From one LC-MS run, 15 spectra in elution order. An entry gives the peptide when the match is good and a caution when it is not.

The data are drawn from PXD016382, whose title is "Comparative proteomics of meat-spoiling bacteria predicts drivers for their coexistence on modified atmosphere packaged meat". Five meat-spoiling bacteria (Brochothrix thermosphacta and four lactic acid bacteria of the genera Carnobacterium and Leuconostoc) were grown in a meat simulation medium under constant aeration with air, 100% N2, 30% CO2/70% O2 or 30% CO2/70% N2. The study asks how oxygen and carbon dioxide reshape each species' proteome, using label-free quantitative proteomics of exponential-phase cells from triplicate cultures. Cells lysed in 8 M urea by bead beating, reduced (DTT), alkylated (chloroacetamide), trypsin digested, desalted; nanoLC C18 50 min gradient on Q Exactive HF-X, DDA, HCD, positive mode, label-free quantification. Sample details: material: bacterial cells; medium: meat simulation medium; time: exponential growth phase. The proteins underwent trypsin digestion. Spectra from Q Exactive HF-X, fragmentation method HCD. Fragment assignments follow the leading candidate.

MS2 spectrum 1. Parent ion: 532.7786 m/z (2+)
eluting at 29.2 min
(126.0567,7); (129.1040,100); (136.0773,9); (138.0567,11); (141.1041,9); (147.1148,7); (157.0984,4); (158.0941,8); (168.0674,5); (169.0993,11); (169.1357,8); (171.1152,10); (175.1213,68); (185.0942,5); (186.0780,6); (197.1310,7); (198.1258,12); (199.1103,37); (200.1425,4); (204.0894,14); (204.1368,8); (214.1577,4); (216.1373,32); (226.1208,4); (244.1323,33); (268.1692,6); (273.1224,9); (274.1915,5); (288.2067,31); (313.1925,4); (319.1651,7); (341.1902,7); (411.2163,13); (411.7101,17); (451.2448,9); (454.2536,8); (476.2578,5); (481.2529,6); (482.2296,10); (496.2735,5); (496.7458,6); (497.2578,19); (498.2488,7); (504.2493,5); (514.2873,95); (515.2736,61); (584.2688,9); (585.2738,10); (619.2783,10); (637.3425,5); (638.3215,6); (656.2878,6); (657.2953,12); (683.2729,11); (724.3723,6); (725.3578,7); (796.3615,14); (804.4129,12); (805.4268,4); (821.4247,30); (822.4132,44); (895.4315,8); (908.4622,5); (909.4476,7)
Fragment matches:
147.1148: y1 +K
204.1368: y2 +G
637.3425: y6
724.3723: y7 +S
821.4247: y8 +P
411.2163: y8^2
908.4622: y9 +S
157.0984: b1 +(+57.02)-V
244.1323: b2 +S
341.1902: b3 +P
226.1208: b2-H2O
129.1040: a1
216.1373: a2
313.1925: a3
504.2493: internal PSGVY
136.0773: Imm-Y
Proposed peptide: (+57.02)-VSPSGVYNGK
Confidence in the match: 0.70
Runners-up: none found

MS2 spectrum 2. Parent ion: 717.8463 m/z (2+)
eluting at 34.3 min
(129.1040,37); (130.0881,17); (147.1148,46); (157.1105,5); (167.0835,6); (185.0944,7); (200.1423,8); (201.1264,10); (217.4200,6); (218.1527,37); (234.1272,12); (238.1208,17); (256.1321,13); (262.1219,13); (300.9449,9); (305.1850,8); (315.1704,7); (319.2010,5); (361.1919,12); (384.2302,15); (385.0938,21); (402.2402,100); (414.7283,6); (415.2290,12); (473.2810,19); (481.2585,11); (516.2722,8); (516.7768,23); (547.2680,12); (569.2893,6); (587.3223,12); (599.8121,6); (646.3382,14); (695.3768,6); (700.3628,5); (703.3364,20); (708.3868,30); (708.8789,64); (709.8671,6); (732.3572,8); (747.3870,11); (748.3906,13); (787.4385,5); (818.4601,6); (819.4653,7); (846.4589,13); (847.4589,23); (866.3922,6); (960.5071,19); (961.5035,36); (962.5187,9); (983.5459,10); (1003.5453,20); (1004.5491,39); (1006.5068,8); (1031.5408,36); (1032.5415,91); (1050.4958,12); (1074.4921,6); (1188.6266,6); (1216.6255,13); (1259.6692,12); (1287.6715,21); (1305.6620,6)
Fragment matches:
147.1148: y1 +K
218.1527: y2 +A
319.2010: y3 +T
703.3364: y7
866.3922: y8 +Y
1074.4921: y10 +AH
262.1219: b2 +NF
361.1919: b3 +V
569.2893: b5 +AH
732.3572: b6 +Y
129.1040: y1-H2O
130.0881: y1-NH3
200.1423: y2-H2O
201.1264: y2-NH3
234.1272: a2
Proposed peptide: NFVAHYPN(+0.98)GDTAK
Confidence in the match: 0.90
Runners-up: none found
Modifications: deamidation on N8
Precursor error: +14.3 ppm
Taxon: Leuconostoc gelidum

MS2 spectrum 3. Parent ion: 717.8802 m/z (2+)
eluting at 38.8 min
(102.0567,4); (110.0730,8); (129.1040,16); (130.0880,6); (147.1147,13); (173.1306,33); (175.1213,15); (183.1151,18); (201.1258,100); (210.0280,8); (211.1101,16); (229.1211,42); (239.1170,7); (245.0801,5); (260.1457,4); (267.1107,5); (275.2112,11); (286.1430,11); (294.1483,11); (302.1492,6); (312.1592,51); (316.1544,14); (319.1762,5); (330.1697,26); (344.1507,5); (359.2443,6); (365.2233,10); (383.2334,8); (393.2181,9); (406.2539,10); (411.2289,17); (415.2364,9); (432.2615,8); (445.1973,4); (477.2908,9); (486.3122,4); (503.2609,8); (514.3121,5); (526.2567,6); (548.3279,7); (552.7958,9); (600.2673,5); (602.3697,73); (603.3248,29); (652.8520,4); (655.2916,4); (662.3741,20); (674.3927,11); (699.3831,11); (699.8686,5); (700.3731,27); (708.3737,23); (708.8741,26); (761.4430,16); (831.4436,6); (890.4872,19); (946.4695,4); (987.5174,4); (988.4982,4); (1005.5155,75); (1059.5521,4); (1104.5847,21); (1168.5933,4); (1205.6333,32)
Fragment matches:
147.1147: y1 +K
275.2112: y2 +K
406.2539: y3 +M
477.2908: y4 +A
548.3279: y5 +A
662.3741: y6 +N
761.4430: y7 +V
890.4872: y8 +E
1005.5155: y9 +D
503.2609: y9^2
1104.5847: y10 +V
552.7958: y10^2
1205.6333: y11 +T
603.3248: y11^2
652.8520: y12^2 +V
229.1211: b2 +EV
330.1697: b3 +T
129.1040: y1-H2O
130.0880: y1-NH3
211.1101: b2-H2O
312.1592: b3-H2O
411.2289: b4-H2O
526.2567: b5-H2O
102.0567: a1
201.1258: a2
708.3737: p-H2O^2
245.0801: internal DE
260.1457: internal MK
316.1544: internal TVD
344.1507: internal VDE
445.1973: internal TVDE
708.8741: p-H2O^2 isotope
Proposed peptide: EVTVDEVNAAMKK isolated at M+1
Confidence in the match: 0.99
Runners-up: none found
Modifications: none

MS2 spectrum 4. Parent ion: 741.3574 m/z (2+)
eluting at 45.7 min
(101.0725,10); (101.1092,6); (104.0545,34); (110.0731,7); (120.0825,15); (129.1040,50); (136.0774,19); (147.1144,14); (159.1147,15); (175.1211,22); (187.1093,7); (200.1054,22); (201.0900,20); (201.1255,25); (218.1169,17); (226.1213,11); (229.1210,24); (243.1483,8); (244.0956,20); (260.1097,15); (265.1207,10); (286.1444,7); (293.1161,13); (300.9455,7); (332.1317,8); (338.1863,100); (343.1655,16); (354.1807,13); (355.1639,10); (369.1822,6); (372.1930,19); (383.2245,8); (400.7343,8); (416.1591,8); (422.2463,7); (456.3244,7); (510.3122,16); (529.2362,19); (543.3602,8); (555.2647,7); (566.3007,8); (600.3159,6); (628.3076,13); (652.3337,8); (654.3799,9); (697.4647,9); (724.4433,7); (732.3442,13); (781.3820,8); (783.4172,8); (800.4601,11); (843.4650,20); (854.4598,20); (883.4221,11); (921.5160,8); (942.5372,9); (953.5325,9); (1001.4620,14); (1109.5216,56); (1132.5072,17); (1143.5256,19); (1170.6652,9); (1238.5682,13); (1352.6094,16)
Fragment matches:
175.1211: y1 +R
338.1863: y2 +Y
566.3007: y4 +LD
883.4221: y6 +WM
1109.5216: y8 +PE
555.2647: y8^2
1238.5682: y9 +E
1352.6094: y10 +N
243.1483: b2 +KN
372.1930: b3 +E
1143.5256: b9
226.1213: b2-NH3
354.1807: b3-H2O
355.1639: b3-NH3
101.1092: a1
732.3442: p-NH3^2
104.0545: Imm-M
136.0774: Imm-Y
Proposed peptide: KNEPEWMLDYR isolated at M+1
Confidence in the match: 0.99
Runners-up: none found
Modifications: none
Taxon: Leuconostoc gelidum

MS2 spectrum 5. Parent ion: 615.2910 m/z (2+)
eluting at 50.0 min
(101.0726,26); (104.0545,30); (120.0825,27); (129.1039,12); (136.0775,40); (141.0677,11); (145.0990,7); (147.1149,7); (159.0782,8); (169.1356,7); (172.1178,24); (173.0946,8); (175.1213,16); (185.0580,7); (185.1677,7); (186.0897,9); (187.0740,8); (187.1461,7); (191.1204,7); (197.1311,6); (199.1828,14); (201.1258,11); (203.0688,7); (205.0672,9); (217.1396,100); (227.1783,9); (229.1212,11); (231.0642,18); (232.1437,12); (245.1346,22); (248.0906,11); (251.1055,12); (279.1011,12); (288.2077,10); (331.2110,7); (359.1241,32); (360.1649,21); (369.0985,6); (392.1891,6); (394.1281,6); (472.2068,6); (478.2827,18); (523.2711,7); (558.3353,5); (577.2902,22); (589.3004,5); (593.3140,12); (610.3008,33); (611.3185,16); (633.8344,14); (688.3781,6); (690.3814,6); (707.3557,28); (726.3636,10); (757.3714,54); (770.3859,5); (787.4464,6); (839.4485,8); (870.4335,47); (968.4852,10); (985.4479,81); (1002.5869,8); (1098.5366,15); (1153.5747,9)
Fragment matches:
175.1213: y1 +R
523.2711: y4 +NFS
610.3008: y5 +S
757.3714: y6 +F
231.0642: b2 +DD
359.1241: b3 +Q
472.2068: b4 +L
203.0688: a2
101.0726: Imm-Q
120.0825: Imm-F
Proposed peptide: DDQLFSNFSR isolated at M+1
Confidence in the match: 0.99
Runners-up: none found
Modifications: none

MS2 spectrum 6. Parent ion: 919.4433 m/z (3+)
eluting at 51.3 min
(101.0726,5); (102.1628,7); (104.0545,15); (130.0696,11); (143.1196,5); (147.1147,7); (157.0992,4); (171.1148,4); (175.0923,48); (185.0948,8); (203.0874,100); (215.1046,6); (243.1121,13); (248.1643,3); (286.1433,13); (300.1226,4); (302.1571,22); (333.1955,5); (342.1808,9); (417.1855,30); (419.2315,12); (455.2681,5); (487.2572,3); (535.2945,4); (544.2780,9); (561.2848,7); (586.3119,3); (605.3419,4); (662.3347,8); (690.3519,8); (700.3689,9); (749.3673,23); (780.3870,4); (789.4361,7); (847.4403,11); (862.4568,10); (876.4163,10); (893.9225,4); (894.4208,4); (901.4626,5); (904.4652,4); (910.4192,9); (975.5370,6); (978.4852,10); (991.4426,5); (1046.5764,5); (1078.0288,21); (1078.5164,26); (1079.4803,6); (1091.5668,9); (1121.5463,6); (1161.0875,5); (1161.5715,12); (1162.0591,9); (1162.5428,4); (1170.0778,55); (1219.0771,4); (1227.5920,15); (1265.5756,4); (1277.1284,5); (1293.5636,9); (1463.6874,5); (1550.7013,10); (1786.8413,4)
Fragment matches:
147.1147: y1 +K
333.1955: y2 +W
561.2848: y4 +NN
876.4163: y6 +WE
991.4426: y7 +D
1293.5636: y10 +SQS
1463.6874: y12 +GI
1550.7013: y13 +S
1786.8413: y15 +HV
893.9225: y15^2
1078.0288: y19^2
1121.5463: y20^2 +S
1170.0778: y21^2 +P
1227.5920: y22^2 +D
1277.1284: y23^2 +V
203.0874: b2 +MA
302.1571: b3 +V
417.1855: b4 +D
1161.5715: y21-NH3^2
1219.0771: y22-NH3^2
175.0923: a2
143.1196: internal AV-CO
157.0992: internal PS-CO
171.1148: internal AV
185.0948: internal PS
215.1046: internal VD
286.1433: internal AVD
300.1226: internal DPS
101.0726: Imm-Q
104.0545: Imm-M
894.4208: y15^2 isotope
Proposed peptide: MAVDPSPATVHVSGISQSDWENNWK isolated at M+1
Confidence in the match: 0.99
Runners-up: none found
Modifications: none
Taxon: Leuconostoc gelidum

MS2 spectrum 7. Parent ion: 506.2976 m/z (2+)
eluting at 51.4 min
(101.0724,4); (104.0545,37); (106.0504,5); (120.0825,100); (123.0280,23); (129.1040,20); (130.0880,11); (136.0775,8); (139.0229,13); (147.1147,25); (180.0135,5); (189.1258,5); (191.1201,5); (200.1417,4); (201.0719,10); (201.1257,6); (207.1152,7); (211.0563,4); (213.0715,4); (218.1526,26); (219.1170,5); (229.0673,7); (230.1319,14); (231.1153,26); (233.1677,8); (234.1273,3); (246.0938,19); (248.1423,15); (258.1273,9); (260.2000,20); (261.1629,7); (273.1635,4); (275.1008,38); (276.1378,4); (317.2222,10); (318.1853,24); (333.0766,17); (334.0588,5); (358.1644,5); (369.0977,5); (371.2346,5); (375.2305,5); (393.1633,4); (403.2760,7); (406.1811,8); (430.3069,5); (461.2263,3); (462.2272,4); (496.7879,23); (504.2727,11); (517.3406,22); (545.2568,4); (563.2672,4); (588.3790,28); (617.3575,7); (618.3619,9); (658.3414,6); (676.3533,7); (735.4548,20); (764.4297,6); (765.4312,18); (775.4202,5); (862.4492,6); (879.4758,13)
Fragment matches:
147.1147: y1 +K
218.1526: y2 +A
317.2222: y3 +V
430.3069: y4 +L
517.3406: y5 +S
588.3790: y6 +A
735.4548: y7 +F
276.1378: b2 +QF
129.1040: y1-H2O
130.0880: y1-NH3
200.1417: y2-H2O
201.1257: y2-NH3
258.1273: b2-H2O
406.1811: b3-NH3
563.2672: b5-H2O
676.3533: b6-H2O
775.4202: b7-H2O
101.0724: a1
248.1423: a2
496.7879: p-H2O^2
371.2346: internal ASLV
120.0825: Imm-F
Proposed peptide: QFFASLVAK isolated at M+1
Confidence in the match: 0.99
Runners-up: none found
Modifications: none

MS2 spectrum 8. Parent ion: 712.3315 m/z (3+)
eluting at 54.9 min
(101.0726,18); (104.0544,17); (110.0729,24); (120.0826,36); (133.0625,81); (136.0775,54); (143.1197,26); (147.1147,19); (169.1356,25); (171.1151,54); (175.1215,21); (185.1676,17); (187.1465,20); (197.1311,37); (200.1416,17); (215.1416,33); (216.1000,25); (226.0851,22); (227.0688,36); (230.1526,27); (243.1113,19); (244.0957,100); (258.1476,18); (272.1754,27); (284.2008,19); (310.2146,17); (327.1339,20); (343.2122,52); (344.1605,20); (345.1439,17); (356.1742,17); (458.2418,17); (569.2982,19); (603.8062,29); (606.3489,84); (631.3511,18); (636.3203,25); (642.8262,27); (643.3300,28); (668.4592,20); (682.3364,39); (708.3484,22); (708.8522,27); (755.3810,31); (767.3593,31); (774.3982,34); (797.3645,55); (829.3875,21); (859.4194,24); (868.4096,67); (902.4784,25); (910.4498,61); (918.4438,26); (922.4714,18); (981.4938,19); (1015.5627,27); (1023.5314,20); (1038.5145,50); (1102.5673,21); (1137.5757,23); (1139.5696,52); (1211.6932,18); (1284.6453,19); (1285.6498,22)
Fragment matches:
175.1215: y1 +R
272.1754: y2 +P
343.2122: y3 +A
458.2418: y4 +D
682.3364: y6 +SH
797.3645: y7 +D
910.4498: y8 +L
1023.5314: y9 +L
1137.5757: y10 +N
569.2982: y10^2
1284.6453: y11 +F
642.8262: y11^2
708.3484: y12^2 +M
244.0957: b2 +DQ
345.1439: b3 +T
829.3875: y14-NH3^2
226.0851: b2-H2O
227.0688: b2-NH3
327.1339: b3-H2O
216.1000: a2
344.1605: internal QTN
101.0726: Imm-Q
104.0544: Imm-M
110.0729: Imm-H
120.0826: Imm-F
643.3300: y11^2 isotope
708.8522: y12^2 isotope
1285.6498: y11 isotope
Proposed peptide: DQTNQMMFNLLDSHDAPR isolated at M+2
Confidence in the match: 0.95
Runners-up: none found
Modifications: none

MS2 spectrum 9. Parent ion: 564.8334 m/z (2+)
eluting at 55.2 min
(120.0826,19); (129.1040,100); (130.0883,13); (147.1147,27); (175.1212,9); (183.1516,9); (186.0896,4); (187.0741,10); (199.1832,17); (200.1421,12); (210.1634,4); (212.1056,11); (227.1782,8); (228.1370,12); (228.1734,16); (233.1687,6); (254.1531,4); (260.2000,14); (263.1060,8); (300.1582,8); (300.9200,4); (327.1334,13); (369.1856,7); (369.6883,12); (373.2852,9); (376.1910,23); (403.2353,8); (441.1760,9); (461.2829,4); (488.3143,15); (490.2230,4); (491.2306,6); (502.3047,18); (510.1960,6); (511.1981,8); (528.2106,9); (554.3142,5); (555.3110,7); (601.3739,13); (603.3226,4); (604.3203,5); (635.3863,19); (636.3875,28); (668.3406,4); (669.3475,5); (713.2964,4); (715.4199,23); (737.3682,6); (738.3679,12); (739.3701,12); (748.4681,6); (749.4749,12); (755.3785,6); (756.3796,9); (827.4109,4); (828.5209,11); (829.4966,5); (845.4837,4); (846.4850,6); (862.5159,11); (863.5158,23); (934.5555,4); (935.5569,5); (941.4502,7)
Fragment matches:
175.1212: y1 +R
403.2353: y3 +ID
502.3047: y4 +V
601.3739: y5 +V
715.4199: y6 +N
187.0741: b2 +EG
300.1582: b3 +L
Proposed peptide: EGLLNVVIDR isolated at M+1
Confidence in the match: 0.90
Runners-up: none found
Modifications: none
Taxon: Leuconostoc gasicomitatum

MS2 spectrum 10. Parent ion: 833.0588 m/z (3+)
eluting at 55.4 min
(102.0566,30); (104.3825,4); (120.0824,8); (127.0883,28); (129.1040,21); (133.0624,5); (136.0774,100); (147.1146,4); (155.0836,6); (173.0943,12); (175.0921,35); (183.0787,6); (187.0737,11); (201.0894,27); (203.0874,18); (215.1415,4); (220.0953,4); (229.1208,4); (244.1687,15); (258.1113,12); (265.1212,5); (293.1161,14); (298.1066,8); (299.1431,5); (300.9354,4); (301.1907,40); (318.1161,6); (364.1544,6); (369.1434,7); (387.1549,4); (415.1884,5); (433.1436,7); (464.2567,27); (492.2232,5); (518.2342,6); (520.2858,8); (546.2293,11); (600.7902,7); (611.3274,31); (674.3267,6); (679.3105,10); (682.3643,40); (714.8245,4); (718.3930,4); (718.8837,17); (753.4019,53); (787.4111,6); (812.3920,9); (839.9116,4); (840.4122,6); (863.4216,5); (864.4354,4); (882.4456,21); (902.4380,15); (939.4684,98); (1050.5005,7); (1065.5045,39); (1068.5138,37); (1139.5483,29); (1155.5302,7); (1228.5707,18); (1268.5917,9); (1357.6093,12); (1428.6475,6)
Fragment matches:
147.1146: y1 +K
244.1687: y2 +P
301.1907: y3 +G
464.2567: y4 +Y
611.3274: y5 +F
682.3643: y6 +A
753.4019: y7 +A
882.4456: y8 +E
939.4684: y9 +G
1068.5138: y10 +E
1139.5483: y11 +A
1268.5917: y12 +E
203.0874: b2 +AM
318.1161: b3 +D
433.1436: b4 +D
546.2293: b5 +L
674.3267: b6 +K
787.4111: b7 +L
902.4380: b8 +D
1065.5045: b9 +Y
1228.5707: b10 +Y
1357.6093: b11 +E
679.3105: b11^2
1428.6475: b12 +A
714.8245: b12^2
129.1040: y1-H2O
864.4354: y8-H2O
1050.5005: y10-H2O
175.0921: a2
518.2342: a5
127.0883: internal GP-CO
155.0836: internal GP
173.0943: internal EA-CO
183.0787: internal EA-H2O
187.0737: internal EG
201.0894: internal EA
229.1208: internal DL
258.1113: internal AEG
265.1212: internal YE-CO
293.1161: internal YE
364.1544: internal YEA
387.1549: internal EAEG
520.2858: internal KLDY
102.0566: Imm-E
120.0824: Imm-F
136.0774: Imm-Y
Proposed peptide: AMDDLKLDYYEAEGEAAFYGPK isolated at M+1
Confidence in the match: 0.99
Runners-up: none found
Modifications: none

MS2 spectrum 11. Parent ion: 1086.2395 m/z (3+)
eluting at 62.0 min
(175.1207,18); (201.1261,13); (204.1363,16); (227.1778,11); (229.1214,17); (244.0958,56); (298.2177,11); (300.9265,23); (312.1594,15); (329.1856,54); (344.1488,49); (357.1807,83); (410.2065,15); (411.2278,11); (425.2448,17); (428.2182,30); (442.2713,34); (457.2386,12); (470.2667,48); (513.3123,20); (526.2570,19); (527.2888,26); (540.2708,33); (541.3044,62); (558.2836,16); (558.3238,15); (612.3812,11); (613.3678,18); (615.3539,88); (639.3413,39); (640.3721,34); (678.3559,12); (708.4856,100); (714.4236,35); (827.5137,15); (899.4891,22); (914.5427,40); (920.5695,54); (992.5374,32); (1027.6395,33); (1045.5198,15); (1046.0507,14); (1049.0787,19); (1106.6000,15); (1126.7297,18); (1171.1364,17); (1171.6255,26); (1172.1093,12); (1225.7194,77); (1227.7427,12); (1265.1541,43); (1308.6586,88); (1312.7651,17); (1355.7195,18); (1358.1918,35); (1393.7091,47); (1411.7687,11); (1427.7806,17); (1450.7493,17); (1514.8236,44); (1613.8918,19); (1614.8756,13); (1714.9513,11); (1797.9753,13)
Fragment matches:
175.1207: y1 +R
708.4856: y6
920.5695: y8 +PD
1225.7194: y11 +PAH
613.3678: y11^2
1411.7687: y13 +AD
1797.9753: y17
899.4891: y17^2
992.5374: y19^2 +SV
1049.0787: y20^2 +I
1106.6000: y21^2 +D
1171.1364: y22^2 +E
1265.1541: y24^2 +GM
1308.6586: y25^2 +S
1358.1918: y26^2 +V
1393.7091: y27^2 +A
244.0958: b3 +AGD
357.1807: b4 +L
470.2667: b5 +I
541.3044: b6 +A
640.3721: b7 +V
329.1856: a4
442.2713: a5
513.3123: a6
612.3812: a7
201.1261: internal IS
227.1778: internal LI
229.1214: internal DL
298.2177: internal LIA
Proposed peptide: AGDLIAVSGMEDISVGETVADPAHPDPLPILR isolated at M+1
Confidence in the match: 0.90
Runners-up: none found
Modifications: none

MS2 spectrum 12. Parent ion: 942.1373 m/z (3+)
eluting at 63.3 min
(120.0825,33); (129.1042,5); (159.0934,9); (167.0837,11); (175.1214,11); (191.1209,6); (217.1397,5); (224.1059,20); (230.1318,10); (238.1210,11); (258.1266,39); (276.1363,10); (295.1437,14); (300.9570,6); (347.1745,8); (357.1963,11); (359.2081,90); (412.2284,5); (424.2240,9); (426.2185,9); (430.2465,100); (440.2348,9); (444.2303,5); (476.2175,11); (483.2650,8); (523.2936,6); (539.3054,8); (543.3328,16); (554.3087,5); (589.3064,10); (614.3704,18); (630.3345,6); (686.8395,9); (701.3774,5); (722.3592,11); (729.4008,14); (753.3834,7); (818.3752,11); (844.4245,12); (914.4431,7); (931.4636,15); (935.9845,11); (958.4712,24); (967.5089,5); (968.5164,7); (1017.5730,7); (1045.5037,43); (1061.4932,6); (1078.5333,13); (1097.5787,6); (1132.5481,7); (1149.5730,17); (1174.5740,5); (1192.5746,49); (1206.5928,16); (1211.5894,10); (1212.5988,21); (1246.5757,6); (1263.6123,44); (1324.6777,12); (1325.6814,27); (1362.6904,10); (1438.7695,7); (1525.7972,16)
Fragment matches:
175.1214: y1 +R
359.2081: y3 +PS
430.2465: y4 +A
543.3328: y5 +I
614.3704: y6 +A
729.4008: y7 +D
844.4245: y8 +D
958.4712: y9 +N
1045.5037: y10 +S
1192.5746: y11 +F
1263.6123: y12 +A
1362.6904: y13 +V
276.1363: b3 +AGF
347.1745: b4 +A
476.2175: b5 +E
589.3064: b6 +L
818.3752: b8 +ND
931.4636: b9 +I
1078.5333: b10 +F
1149.5730: b11 +A
1206.5928: b12 +G
1246.5757: y12-NH3
258.1266: b3-H2O
914.4431: b9-NH3
1132.5481: b11-NH3
120.0825: Imm-F
Proposed peptide: AGFAELNDIFAGPSAVAFSNDDAIAPSR isolated at M+1
Confidence in the match: 0.99
Runners-up: none found
Modifications: none

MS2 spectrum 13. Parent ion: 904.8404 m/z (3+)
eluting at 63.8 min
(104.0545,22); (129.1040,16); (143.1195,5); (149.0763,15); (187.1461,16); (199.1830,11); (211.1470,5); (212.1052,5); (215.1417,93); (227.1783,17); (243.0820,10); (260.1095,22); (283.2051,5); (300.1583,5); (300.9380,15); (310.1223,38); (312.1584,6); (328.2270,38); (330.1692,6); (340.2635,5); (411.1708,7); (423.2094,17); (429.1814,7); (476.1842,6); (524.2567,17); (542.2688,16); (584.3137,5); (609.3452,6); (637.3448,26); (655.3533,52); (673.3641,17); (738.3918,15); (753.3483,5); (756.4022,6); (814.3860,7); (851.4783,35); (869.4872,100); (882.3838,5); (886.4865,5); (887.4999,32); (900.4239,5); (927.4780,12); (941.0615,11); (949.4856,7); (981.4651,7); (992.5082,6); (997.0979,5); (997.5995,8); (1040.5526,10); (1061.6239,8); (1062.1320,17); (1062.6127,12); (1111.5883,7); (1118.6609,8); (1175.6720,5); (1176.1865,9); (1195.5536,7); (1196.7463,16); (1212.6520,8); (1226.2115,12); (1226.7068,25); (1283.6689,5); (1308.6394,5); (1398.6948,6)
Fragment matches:
1196.7463: y12
997.0979: y20^2
1061.6239: y21^2 +E
1175.6720: y23^2 +DI
1226.2115: y24^2 +T
260.1095: b2 +MQ
476.1842: b4 +TD
129.1040: y1-H2O
243.0820: b2-NH3
814.3860: b7-NH3
104.0545: Imm-M
997.5995: y20^2 isotope
1062.1320: y21^2 isotope
1226.7068: y24^2 isotope
Proposed peptide: MQTDIEIAQAADVKPITEIAAIAGLK isolated at M+2
Confidence in the match: 0.55
Runners-up: none found

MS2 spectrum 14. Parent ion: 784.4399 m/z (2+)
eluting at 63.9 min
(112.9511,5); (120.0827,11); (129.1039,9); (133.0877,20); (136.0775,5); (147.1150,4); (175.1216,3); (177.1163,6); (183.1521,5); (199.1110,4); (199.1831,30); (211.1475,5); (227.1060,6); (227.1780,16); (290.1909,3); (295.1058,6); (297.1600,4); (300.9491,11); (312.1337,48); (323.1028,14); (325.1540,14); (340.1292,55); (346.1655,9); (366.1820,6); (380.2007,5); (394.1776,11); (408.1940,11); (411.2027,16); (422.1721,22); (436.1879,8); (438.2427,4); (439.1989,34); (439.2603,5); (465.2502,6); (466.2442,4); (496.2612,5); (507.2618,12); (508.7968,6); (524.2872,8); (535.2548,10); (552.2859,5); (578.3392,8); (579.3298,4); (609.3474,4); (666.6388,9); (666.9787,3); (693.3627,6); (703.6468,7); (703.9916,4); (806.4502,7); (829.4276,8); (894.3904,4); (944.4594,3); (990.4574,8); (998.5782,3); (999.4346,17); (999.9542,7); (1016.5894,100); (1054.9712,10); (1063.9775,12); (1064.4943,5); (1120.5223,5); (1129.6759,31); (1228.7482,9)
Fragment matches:
147.1150: y1 +K
465.2502: y4 +NGF
578.3392: y5 +L
693.3627: y6 +D
806.4502: y7 +L
1016.5894: y9 +PI
508.7968: y9^2
1129.6759: y10 +L
1228.7482: y11 +V
340.1292: b4
439.1989: b5 +V
552.2859: b6 +L
129.1039: y1-H2O
998.5782: y9-H2O
323.1028: b4-NH3
422.1721: b5-NH3
535.2548: b6-NH3
312.1337: a4
411.2027: a5
524.2872: a6
183.1521: internal LP-CO
199.1831: internal IL-CO
211.1475: internal LP
227.1780: internal IL
325.1540: internal D(-18.01)GAV
439.2603: internal PILD
120.0827: Imm-F
Proposed peptide: ND(-18.01)GAVLPILDLNGFK
Confidence in the match: 0.85
Runners-up: none found
Modifications: dehydration on D2
Precursor error: +15.7 ppm

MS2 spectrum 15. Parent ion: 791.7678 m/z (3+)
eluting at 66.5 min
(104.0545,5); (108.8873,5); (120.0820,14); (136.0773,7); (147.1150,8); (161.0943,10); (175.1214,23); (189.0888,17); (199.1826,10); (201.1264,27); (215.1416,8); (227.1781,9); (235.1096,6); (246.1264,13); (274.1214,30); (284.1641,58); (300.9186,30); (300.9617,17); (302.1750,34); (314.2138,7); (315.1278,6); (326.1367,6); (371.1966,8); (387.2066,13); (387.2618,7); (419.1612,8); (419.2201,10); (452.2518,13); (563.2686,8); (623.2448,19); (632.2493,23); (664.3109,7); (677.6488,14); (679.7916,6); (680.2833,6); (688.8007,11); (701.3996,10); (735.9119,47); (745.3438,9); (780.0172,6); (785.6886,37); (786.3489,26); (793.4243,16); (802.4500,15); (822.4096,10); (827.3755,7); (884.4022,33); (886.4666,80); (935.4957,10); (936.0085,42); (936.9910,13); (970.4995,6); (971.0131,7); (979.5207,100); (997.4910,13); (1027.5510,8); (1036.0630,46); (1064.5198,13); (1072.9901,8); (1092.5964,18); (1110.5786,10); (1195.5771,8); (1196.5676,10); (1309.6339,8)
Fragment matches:
175.1214: y1 +R
701.3996: y6
802.4500: y7 +T
735.9119: y13^2
793.4243: y14^2 +D
886.4666: y15^2 +W
936.0085: y16^2 +V
979.5207: y17^2 +S
1036.0630: y18^2 +L
1092.5964: y19^2 +L
189.0888: b2 +TS
302.1750: b3 +L
970.4995: y17-H2O^2
971.0131: y17-NH3^2
1027.5510: y18-NH3^2
284.1641: b3-H2O
161.0943: a2
199.1826: internal LL-CO
201.1264: internal SL
215.1416: internal LT
227.1781: internal LL
Proposed peptide: TSLLSVWDGLRDNLTGLENIR isolated at M+1
Confidence in the match: 0.99
Runners-up: none found
Modifications: none